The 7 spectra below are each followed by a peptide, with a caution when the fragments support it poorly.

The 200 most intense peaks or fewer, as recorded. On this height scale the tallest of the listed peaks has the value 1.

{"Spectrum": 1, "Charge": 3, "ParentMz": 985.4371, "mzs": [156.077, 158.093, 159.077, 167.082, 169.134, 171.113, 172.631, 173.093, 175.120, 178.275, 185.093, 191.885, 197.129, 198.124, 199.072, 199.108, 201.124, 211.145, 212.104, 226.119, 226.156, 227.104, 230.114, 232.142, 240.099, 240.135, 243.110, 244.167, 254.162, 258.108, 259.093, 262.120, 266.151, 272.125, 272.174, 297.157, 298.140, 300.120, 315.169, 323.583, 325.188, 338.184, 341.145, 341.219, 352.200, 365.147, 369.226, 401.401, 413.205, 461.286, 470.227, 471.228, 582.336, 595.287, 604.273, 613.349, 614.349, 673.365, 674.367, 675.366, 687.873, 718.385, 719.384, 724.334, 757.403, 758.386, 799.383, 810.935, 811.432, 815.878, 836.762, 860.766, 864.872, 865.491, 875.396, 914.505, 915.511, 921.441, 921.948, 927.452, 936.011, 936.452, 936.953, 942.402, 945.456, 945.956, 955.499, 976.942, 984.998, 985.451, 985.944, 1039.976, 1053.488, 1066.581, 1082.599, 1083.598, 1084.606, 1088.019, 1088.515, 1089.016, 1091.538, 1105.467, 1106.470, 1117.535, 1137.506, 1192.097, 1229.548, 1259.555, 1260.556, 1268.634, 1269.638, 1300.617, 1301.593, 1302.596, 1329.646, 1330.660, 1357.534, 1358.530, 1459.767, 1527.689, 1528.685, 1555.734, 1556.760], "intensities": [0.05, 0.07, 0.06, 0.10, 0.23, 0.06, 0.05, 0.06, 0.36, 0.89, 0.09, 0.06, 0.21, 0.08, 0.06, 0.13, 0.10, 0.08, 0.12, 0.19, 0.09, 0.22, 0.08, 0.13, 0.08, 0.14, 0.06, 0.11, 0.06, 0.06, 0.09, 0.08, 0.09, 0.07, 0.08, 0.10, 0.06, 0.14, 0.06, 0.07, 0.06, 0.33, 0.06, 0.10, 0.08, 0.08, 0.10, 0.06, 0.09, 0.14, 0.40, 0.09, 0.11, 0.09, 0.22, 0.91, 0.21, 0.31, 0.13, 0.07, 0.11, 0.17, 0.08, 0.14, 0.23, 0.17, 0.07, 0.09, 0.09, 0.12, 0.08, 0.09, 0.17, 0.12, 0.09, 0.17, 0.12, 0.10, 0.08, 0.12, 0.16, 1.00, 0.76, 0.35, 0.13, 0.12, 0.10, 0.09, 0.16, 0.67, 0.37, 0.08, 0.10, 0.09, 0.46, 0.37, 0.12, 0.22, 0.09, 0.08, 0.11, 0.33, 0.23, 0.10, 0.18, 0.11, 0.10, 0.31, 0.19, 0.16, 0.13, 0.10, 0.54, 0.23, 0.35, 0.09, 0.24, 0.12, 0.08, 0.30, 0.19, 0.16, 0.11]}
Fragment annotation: -
Suggested sequence: unidentified

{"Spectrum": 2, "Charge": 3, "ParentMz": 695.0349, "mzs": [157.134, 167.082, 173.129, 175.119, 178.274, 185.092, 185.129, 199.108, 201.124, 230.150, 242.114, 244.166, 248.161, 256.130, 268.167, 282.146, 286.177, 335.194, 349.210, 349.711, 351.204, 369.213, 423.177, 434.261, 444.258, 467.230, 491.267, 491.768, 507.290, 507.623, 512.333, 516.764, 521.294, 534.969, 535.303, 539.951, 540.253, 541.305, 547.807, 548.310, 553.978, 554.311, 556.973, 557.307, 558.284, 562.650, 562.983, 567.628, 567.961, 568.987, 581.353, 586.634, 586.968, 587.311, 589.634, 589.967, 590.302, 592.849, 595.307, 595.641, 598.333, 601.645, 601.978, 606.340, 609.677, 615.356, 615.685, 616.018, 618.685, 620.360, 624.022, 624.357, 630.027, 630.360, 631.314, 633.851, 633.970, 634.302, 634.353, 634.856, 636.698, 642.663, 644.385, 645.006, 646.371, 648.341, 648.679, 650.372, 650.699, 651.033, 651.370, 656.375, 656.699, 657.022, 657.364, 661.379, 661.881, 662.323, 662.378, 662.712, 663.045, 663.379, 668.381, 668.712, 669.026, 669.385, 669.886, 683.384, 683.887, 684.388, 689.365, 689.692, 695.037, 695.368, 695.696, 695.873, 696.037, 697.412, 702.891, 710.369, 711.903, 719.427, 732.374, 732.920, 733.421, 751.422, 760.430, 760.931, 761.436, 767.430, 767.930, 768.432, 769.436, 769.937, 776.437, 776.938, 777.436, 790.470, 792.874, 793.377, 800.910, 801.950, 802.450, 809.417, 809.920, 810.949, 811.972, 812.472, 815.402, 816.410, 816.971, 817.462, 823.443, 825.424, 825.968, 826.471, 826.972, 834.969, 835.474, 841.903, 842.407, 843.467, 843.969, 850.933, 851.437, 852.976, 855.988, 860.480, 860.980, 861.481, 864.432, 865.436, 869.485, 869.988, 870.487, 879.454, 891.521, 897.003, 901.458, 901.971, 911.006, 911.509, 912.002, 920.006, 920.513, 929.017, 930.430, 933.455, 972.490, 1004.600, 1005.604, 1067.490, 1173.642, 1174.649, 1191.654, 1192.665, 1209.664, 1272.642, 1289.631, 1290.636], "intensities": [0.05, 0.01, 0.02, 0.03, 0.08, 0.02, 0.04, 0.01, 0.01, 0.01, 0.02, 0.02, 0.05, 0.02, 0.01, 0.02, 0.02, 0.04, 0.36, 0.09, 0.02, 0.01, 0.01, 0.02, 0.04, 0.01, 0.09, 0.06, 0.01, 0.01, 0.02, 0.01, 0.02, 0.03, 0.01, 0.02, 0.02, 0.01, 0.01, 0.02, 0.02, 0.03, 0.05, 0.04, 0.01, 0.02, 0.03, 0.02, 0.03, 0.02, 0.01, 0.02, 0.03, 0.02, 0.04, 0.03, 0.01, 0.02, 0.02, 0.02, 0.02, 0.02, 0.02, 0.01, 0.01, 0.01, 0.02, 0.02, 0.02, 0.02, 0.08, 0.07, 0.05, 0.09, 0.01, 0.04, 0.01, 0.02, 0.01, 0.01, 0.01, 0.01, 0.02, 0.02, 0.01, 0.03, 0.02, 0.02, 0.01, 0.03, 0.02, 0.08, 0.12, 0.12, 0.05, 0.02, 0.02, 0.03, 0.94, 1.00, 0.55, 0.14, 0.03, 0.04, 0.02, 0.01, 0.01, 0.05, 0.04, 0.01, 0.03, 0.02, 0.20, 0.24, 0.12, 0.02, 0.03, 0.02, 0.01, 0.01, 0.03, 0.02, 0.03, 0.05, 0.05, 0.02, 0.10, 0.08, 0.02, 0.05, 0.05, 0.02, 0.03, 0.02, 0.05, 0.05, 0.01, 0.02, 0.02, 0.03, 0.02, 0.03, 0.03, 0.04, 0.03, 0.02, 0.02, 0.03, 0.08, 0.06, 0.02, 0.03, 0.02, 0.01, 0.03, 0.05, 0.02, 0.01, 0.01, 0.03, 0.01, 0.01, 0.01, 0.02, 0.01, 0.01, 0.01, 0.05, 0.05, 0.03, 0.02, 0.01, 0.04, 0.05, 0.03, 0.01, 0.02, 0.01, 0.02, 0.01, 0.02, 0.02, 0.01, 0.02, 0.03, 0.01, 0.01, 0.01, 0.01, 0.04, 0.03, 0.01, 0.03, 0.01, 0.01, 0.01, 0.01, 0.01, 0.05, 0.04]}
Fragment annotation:
  662.712 parent-H3PO4³⁺ iso1
  662.378 parent-H3PO4³⁺
  663.045 parent-H3PO4³⁺ iso2
  695.368 parent³⁺ iso1
  695.037 parent³⁺
  663.379 parent-H3PO4³⁺ iso3
  695.696 parent³⁺ iso2
  657.022 y17³⁺
  491.267 b8-H3PO4²⁺
  491.768 b8-H3PO4²⁺ iso1
  733.421 b13-H3PO4²⁺ iso1
  776.437 b14-H3PO4²⁺
  657.364 y17³⁺ iso1
  248.161 y2
  732.920 b13-H3PO4²⁺
  826.471 b15-H3PO4²⁺ iso1
  869.988 b16-H3PO4²⁺ iso1
  683.384 b12-H3PO4²⁺
  776.938 b14-H3PO4²⁺ iso1
  869.485 b16-H3PO4²⁺
  1004.600 y10
  683.887 b12-H3PO4²⁺ iso1
  335.194 y3
  633.851 b11-H3PO4²⁺
  825.968 b15-H3PO4²⁺
  689.365 parent-NH3³⁺
  696.037 parent³⁺ iso3
  870.487 b16-H3PO4²⁺ iso2
  1005.604 y10 iso1
  920.513 b17-H3PO4²⁺ iso1
  732.374 b12²⁺
  620.360 y6
  521.294 y5
  689.692 parent-NH3³⁺ iso1
  920.006 b17-H3PO4²⁺
  891.521 y9
  540.253 b8²⁺
  598.333 b10-H3PO4²⁺
  790.470 y8
  719.427 y7
  286.177 internal LTA
  512.333 b4
  548.310 b9-H3PO4²⁺ iso1
  826.972 b15-H3PO4²⁺ iso2
  434.261 y4
  634.353 b11-H3PO4²⁺ iso1
  230.150 y2-H2O
  547.807 b9-H3PO4²⁺
  268.167 internal LTA-H2O
  825.424 b14²⁺
  684.388 b12-H3PO4²⁺ iso2
  581.353 b5-H3PO4
  777.436 b14-H3PO4²⁺ iso2
  702.891 y13²⁺
  634.856 b11-H3PO4²⁺ iso2
Suggested sequence: NLRKS[Phospho]REDLTAVVSVSTK (confidence 0.99)
Cleavages seen: 12 of 17

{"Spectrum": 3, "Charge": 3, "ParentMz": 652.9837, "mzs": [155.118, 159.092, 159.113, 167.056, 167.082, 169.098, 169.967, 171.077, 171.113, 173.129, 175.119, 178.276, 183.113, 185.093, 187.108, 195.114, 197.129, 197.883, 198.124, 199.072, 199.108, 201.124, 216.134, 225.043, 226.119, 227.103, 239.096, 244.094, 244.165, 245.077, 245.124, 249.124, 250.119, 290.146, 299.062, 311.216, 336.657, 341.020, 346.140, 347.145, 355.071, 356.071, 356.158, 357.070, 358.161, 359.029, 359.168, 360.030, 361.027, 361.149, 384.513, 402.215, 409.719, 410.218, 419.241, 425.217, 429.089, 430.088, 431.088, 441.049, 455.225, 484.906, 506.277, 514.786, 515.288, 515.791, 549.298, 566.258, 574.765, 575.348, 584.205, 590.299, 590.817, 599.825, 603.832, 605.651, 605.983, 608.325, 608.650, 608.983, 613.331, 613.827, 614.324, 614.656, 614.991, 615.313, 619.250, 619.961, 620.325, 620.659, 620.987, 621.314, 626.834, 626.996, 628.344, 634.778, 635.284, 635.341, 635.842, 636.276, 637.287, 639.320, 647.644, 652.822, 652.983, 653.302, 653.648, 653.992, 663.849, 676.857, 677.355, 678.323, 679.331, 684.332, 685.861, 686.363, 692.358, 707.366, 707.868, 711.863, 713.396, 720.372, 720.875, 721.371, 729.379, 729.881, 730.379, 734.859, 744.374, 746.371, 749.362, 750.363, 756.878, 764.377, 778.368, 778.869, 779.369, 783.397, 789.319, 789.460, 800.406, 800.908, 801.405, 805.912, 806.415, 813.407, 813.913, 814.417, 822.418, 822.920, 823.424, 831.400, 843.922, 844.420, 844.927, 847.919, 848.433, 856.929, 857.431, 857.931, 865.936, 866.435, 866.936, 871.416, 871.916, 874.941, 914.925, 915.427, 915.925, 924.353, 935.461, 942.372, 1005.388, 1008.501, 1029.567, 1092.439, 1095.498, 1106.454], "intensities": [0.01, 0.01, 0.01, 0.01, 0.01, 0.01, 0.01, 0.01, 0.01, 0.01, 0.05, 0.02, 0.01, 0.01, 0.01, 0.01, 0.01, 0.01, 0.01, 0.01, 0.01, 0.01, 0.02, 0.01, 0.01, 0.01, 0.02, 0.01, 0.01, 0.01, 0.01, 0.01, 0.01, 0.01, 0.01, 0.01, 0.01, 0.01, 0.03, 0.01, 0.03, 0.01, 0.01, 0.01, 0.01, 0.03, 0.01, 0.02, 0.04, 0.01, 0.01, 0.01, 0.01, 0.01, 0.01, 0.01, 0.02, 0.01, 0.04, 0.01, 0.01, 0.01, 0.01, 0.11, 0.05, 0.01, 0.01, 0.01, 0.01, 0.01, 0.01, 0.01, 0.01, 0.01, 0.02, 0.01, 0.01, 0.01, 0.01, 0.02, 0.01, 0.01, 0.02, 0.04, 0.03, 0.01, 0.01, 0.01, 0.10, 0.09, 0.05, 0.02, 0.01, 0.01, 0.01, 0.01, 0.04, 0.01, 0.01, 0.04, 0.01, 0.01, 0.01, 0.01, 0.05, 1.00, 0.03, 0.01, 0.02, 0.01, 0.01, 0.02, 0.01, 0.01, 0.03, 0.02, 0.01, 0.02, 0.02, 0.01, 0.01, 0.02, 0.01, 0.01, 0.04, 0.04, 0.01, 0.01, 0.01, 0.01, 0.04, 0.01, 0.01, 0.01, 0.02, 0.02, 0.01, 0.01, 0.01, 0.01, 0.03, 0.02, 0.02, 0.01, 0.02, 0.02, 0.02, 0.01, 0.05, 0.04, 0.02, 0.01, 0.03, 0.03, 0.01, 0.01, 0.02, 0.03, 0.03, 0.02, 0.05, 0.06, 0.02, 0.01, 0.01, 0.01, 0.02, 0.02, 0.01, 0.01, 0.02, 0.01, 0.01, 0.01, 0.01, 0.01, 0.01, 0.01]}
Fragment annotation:
  514.786 y9²⁺
  620.325 parent-H3PO4³⁺
  620.659 parent-H3PO4³⁺ iso1
  866.435 y16-H3PO4²⁺ iso1
  865.936 y16-H3PO4²⁺
  652.983 parent³⁺
  175.119 y1
  515.288 y9²⁺ iso1
  620.987 parent-H3PO4³⁺ iso2
  822.418 y15-H3PO4²⁺
  729.881 y14-H3PO4²⁺ iso1
  729.379 y14-H3PO4²⁺
  822.920 y15-H3PO4²⁺ iso1
  685.861 y13-H3PO4²⁺
  914.925 y16²⁺
  866.936 y16-H3PO4²⁺ iso2
  915.427 y16²⁺ iso1
  621.314 parent-H3PO4³⁺ iso3
  823.424 y15-H3PO4²⁺ iso2
  686.363 y13-H3PO4²⁺ iso1
  216.134 b2
  778.368 y14²⁺
  778.869 y14²⁺ iso1
  779.369 y14²⁺ iso2
  198.124 b2-H2O
  730.379 y14-H3PO4²⁺ iso2
  915.925 y16²⁺ iso2
  831.400 b8-H3PO4
  871.916 y15²⁺ iso1
  515.791 y9²⁺ iso2
  871.416 y15²⁺
  402.215 b3
  635.341 y12-H3PO4²⁺
  734.859 y13²⁺
  599.825 y11-H3PO4²⁺
  409.719 y7²⁺
  744.374 b7-H2O
  419.241 y3
  199.108 b2-NH3
  159.092 W immonium
  590.299 b5
  361.149 internal SWS
  244.094 internal GGE
  684.332 y12²⁺
  635.842 y12-H3PO4²⁺ iso1
  506.277 y9-NH3²⁺
  410.218 y7²⁺ iso1
  549.298 y10-H3PO4²⁺
  575.348 y4
  245.124 b4²⁺
Suggested sequence: KSWSTATS[Phospho]PLGGERPFR (confidence 0.85); alternatively KSWSTAT[Phospho]SPLGGERPFR (confidence 0.15)
Too few site-determining ions to place the modification firmly.
Cleavages seen: 10 of 16

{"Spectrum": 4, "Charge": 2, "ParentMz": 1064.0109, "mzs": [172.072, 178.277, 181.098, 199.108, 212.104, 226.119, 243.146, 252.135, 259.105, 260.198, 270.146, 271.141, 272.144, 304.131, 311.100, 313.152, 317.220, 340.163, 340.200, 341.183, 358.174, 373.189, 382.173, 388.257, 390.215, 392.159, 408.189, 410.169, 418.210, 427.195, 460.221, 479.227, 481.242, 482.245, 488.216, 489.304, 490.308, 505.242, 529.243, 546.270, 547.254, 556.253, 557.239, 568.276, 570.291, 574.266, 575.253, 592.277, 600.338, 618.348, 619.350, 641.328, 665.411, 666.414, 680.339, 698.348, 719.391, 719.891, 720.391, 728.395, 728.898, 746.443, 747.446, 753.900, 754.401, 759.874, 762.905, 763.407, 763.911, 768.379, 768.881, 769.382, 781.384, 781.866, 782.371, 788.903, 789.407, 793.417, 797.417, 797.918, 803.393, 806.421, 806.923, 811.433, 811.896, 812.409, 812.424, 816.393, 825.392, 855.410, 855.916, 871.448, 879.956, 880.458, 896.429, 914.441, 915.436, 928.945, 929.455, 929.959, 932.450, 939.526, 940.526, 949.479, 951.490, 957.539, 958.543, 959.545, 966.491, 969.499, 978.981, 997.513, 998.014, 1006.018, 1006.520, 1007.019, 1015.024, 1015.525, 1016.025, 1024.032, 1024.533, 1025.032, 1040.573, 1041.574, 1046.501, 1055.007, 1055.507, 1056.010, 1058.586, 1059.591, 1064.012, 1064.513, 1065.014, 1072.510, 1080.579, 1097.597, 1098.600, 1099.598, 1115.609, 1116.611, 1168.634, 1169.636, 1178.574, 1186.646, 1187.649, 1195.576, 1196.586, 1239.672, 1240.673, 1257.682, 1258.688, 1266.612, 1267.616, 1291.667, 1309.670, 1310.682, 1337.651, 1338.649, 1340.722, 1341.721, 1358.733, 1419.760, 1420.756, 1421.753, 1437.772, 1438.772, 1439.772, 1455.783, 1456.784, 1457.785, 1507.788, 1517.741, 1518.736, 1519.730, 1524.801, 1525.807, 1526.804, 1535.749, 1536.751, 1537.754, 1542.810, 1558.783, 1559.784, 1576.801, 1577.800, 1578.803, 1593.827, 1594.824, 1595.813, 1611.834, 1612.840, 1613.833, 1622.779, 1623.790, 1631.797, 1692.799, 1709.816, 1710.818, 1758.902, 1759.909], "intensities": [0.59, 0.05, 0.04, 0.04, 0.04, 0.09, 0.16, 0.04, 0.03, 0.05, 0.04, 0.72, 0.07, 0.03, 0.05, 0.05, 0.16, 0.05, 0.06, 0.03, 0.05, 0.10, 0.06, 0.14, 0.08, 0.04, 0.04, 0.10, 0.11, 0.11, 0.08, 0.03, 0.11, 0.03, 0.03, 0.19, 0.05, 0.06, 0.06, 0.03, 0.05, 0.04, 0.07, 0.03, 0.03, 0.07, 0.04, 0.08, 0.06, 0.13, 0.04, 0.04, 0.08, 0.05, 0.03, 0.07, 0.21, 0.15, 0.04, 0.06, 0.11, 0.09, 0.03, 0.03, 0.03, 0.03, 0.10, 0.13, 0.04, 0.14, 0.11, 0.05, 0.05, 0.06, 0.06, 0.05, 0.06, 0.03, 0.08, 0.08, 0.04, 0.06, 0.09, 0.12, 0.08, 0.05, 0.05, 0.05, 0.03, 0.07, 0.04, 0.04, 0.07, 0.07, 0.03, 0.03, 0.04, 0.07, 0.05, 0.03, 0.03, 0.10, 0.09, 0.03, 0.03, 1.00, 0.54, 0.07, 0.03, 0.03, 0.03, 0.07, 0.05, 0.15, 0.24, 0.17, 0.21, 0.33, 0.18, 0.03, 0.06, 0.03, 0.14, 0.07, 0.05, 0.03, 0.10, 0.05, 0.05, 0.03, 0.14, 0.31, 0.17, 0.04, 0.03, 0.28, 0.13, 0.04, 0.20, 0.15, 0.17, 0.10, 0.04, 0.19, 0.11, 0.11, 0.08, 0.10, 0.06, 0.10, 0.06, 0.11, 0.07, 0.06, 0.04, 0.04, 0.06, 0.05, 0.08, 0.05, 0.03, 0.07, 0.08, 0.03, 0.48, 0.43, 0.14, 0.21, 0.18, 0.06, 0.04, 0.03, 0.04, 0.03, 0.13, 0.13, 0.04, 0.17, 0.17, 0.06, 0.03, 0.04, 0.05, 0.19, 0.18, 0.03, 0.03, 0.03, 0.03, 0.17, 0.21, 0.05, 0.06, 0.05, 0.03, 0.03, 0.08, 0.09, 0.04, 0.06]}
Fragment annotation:
  957.539 y9
  271.141 b3
  172.072 b2
  958.543 y9 iso1
  1437.772 y15-H3PO4
  1438.772 y15-H3PO4 iso1
  1015.525 parent-H3PO4²⁺ iso1
  1064.513 parent²⁺ iso1
  1097.597 y11-H2O
  1015.024 parent-H3PO4²⁺
  719.391 y15-H3PO4²⁺
  1612.840 y17-H3PO4 iso1
  1115.609 y11
  489.304 y5
  1186.646 y12
  1016.025 parent-H3PO4²⁺ iso2
  1535.749 y15
  1168.634 y12-H2O
  1536.751 y15 iso1
  1611.834 y17-H3PO4
  1065.014 parent²⁺ iso2
  317.220 y3
  243.146 a3
  719.891 y15-H3PO4²⁺ iso1
  1116.611 y11 iso1
  768.379 y15²⁺
  1439.772 y15-H3PO4 iso2
  1064.012 parent²⁺
  1040.573 y10-H2O
  388.257 y4
  1525.807 y16-H3PO4 iso1
  1524.801 y16-H3PO4
  1098.600 y11-H2O iso1
  618.348 y6
  763.407 y16-H3PO4²⁺ iso1
  768.881 y15²⁺ iso1
  1187.649 y12 iso1
  418.210 b4
  762.905 y16-H3PO4²⁺
  1257.682 y13
  1055.507 parent-NH3²⁺
  1239.672 y13-H2O
  939.526 y9-H2O
  1169.636 y12-H2O iso1
  806.923 y17-H3PO4²⁺ iso1
  1710.818 y17 iso1
  746.443 y7
  940.526 y9-H2O iso1
  811.896 y16²⁺
  390.215 a4
  592.277 b6
  1340.722 y14-H3PO4
  1709.816 y17
  959.545 y9 iso2
  855.410 y17²⁺
  880.458 y18-H3PO4²⁺ iso1
  879.956 y18-H3PO4²⁺
  272.144 b3 iso1
  1041.574 y10-H2O iso1
  928.945 y18²⁺
  574.266 b6-H2O
  1240.673 y13-H2O iso1
  806.421 y17-H3PO4²⁺
  340.200 internal PNK
  1759.909 y18-H3PO4 iso1
  1537.754 y15 iso2
  505.242 b5
  1258.688 y13 iso1
  600.338 y6-H2O
  1622.779 y16
  1613.833 y17-H3PO4 iso2
  313.152 internal TPN
  1341.721 y14-H3PO4 iso1
  1056.010 parent-NH3²⁺ iso1
  1623.790 y16 iso1
  260.198 y2
  1058.586 y10
  490.308 y5 iso1
  769.382 y15²⁺ iso2
  812.409 y16²⁺ iso1
  929.455 y18²⁺ iso1
  720.391 y15-H3PO4²⁺ iso2
  1758.902 y18-H3PO4
  1518.736 y15-NH3
  1099.598 y11-H2O iso2
  199.108 internal TP
  763.911 y16-H3PO4²⁺ iso2
  575.253 b6-NH3
  1072.510 b12-H3PO4
  212.104 internal PN
  855.916 y17²⁺ iso1
  619.350 y6 iso1
  1526.804 y16-H3PO4 iso2
  181.098 internal TP-H2O
  641.328 internal PNKETA
  929.959 y18²⁺ iso2
  488.216 b5-NH3
  1517.741 y15-H2O
  1055.007 parent-H2O²⁺
  570.291 internal PNKET
  747.446 y7 iso1
  1692.799 y17-NH3
  1519.730 y15-NH3 iso1
  914.441 b10-H3PO4
  1059.591 y10 iso1
Suggested sequence: GNVFSSPT[Phospho]AAGTPNKETAGLK (confidence 0.50); alternatively GNVFSSPTAAGT[Phospho]PNKETAGLK (confidence 0.45)
Too few site-determining ions to place the modification firmly.

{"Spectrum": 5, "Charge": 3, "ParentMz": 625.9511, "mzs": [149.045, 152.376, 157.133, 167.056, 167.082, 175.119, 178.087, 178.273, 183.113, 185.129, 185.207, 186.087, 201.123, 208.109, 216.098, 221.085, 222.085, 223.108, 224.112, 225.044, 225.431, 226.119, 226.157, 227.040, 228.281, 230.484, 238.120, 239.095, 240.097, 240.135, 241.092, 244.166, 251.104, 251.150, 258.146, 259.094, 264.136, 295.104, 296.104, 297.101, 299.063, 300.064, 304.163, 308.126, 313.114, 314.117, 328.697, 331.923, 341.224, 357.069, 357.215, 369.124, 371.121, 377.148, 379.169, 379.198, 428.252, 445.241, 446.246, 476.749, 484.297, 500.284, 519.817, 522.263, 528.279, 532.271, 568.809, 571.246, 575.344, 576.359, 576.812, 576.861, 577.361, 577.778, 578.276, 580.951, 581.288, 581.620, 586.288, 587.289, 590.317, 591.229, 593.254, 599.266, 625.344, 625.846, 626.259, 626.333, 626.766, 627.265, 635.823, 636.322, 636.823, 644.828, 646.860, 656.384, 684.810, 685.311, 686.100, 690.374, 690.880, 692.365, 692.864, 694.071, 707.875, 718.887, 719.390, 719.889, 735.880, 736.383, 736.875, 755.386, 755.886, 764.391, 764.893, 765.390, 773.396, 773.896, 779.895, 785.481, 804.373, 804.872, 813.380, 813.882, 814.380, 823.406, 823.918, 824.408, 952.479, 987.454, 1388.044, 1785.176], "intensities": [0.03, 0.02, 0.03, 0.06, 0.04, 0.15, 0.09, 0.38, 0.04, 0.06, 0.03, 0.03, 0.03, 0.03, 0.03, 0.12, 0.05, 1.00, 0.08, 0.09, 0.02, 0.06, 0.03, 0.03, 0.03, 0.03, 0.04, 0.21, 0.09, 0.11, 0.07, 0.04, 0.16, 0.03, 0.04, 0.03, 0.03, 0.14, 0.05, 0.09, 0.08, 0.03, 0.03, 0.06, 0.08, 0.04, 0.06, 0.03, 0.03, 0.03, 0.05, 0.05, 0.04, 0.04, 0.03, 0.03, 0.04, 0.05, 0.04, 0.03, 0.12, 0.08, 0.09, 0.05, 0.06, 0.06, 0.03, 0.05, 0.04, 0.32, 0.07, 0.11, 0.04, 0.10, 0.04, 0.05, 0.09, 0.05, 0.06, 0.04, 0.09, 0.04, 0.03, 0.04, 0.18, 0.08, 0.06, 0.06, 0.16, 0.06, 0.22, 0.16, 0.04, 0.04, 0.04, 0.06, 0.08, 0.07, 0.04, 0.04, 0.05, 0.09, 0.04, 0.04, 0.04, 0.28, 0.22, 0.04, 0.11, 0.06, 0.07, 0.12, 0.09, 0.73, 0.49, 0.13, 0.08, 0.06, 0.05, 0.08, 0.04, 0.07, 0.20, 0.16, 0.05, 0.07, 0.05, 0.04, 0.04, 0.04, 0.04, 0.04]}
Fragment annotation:
  223.108 a2
  764.391 y14-H3PO4²⁺
  764.893 y14-H3PO4²⁺ iso1
  635.823 y11-H3PO4²⁺
  813.380 y14²⁺
  636.322 y11-H3PO4²⁺ iso1
  813.882 y14²⁺ iso1
  251.104 b2
  175.119 y1
  765.390 y14-H3PO4²⁺ iso2
  735.880 y13-H3PO4²⁺
  240.135 internal GSL-H2O
  692.365 y12-H3PO4²⁺
  224.112 a2 iso1
  684.810 y11²⁺
  685.311 y11²⁺ iso1
  804.872 y14-NH3²⁺
  736.875 y13-H3PO4²⁺ iso2
  586.288 y10-H3PO4²⁺
  656.384 y5
  736.383 y13-H3PO4²⁺ iso1
  328.697 y5²⁺
  308.126 b3
  571.246 y9²⁺
  814.380 y14²⁺ iso2
  357.215 internal GSLV
  522.263 y9-H3PO4²⁺
  636.823 y11-H3PO4²⁺ iso2
  258.146 internal GSL
  692.864 y12-H3PO4²⁺ iso1
  377.148 b4-H2O
  428.252 internal SLVQ
  304.163 y2
  341.224 internal LVQ
Suggested sequence: SYGSLVQSAC[Carbamidomethyl]S[Phospho]PVRER (confidence 0.85); alternatively SYGSLVQS[Phospho]AC[Carbamidomethyl]SPVRER (confidence 0.15)
Too few site-determining ions to place the modification firmly.
Cleavages seen: 7 of 15

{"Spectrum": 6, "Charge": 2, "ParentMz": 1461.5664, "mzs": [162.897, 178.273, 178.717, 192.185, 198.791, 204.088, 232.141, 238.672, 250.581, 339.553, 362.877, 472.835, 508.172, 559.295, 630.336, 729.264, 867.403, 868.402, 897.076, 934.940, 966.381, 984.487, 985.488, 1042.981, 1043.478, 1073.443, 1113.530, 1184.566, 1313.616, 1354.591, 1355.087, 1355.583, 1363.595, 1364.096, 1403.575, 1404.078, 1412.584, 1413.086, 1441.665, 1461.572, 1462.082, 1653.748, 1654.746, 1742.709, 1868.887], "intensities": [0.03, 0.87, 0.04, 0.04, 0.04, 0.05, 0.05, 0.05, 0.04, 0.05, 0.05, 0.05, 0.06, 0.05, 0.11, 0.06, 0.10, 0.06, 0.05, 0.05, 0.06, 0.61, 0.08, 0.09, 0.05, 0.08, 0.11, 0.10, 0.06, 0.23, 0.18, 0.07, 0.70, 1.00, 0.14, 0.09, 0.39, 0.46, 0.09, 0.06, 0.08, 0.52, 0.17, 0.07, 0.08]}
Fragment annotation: -
Suggested sequence: no peptide assigned

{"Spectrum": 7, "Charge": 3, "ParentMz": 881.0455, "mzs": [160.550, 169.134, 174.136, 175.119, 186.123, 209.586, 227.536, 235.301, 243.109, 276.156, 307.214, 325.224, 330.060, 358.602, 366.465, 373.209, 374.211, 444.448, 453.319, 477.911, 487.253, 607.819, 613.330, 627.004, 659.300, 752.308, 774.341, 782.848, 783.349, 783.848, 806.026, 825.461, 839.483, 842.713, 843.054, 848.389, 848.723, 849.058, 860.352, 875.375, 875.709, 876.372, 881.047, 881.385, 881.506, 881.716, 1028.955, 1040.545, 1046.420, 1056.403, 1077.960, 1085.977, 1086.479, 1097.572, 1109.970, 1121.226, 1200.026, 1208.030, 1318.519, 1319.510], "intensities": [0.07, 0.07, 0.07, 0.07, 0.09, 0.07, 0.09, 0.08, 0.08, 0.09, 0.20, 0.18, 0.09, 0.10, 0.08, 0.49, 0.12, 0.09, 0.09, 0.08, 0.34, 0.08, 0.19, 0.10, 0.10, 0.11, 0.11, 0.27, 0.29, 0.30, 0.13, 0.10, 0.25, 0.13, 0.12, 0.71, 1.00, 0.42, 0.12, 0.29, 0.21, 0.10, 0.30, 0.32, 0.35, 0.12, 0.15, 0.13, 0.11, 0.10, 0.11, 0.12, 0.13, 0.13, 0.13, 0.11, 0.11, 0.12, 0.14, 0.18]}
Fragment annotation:
  848.723 parent-H3PO4³⁺ iso1
  848.389 parent-H3PO4³⁺
  373.209 y3
  849.058 parent-H3PO4³⁺ iso2
  487.253 y4
  881.385 parent³⁺ iso1
  881.047 parent³⁺
  783.848 b14²⁺ iso2
  783.349 b14²⁺ iso1
  875.375 y8
  782.848 b14²⁺
  307.214 b3-H2O
  613.330 b11²⁺
  325.224 b3
  1028.955 b20-H3PO4²⁺
  1040.545 b9
  1086.479 b21-H3PO4²⁺ iso1
  1109.970 y21-H3PO4²⁺
  1085.977 b21-H3PO4²⁺
  881.716 parent³⁺ iso2
  860.352 y17-H3PO4²⁺
  1208.030 y23-H3PO4²⁺
  374.211 y3 iso1
  752.308 y15-H3PO4²⁺
  774.341 b14-NH3²⁺
  659.300 y6
  876.372 y8 iso1
  186.123 internal GK
  276.156 y2
  453.319 b4
  243.109 internal NQ
Suggested sequence: KPVKENQSEGKGS[Phospho]DSDSEGDNPEK (confidence 0.50); alternatively KPVKENQSEGKGSDS[Phospho]DSEGDNPEK (confidence 0.50)
Too few site-determining ions to place the modification firmly.

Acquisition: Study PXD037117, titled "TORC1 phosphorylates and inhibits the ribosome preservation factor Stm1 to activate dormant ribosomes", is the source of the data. The study covers Saccharomyces cerevisiae and Homo sapiens. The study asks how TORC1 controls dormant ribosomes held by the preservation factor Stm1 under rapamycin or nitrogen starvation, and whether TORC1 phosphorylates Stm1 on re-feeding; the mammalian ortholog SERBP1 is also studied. Instrument = Orbitrap Fusion Lumos.